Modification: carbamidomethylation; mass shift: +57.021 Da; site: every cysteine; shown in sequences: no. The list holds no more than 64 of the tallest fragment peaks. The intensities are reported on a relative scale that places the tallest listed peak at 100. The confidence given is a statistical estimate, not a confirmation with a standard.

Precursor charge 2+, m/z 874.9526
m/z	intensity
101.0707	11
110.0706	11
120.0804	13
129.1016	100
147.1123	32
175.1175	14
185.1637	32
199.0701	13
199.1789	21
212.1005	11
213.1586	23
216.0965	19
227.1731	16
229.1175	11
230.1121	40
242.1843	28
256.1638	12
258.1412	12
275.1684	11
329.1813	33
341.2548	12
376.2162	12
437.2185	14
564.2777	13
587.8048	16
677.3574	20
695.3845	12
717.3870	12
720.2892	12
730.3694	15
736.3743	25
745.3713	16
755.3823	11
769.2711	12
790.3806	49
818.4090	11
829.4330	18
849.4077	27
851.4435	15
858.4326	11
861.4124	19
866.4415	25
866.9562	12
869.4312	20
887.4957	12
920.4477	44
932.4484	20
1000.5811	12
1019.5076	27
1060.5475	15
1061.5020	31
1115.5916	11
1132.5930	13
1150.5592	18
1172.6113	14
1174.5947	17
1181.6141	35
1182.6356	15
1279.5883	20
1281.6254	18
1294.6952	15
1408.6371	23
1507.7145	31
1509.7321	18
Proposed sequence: IKVEEMVAGDIGCTVK
Match probability: 0.99
Modified residues: only the fixed ones; Bond coverage: 11 of 15; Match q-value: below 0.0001; Precursor neutral mass: 1747.891 Da
Matched peaks:
147.1123: y1
564.2777: y5
677.3574: y6
849.4077: y8
920.4477: y9
1019.5076: y10
1150.5592: y11
1279.5883: y12
1408.6371: y13
1507.7145: y14
818.4090: y15++
242.1843: b2
341.2548: b3
730.3694: b6
829.4330: b7
129.1016: y1-H2O
866.4415: prec-NH3++

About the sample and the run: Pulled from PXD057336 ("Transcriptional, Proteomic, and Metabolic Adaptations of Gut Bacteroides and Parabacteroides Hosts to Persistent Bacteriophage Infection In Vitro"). The study asks how gut Bacteroides and Parabacteroides hosts adapt to persistent phage infection (crAss-like and other phages), allowing phage and host to coexist. Four phage-host pairs were serially co-cultured with phage, or without phage as controls, for 5 days in FAB medium, with 4 biological replicates each. Cell pellets and culture supernatants were collected at mid-log phase on day 5 for proteomics. Digestion was done with trypsin. Spectra were recorded on Orbitrap Exploris 480 using HCD fragmentation.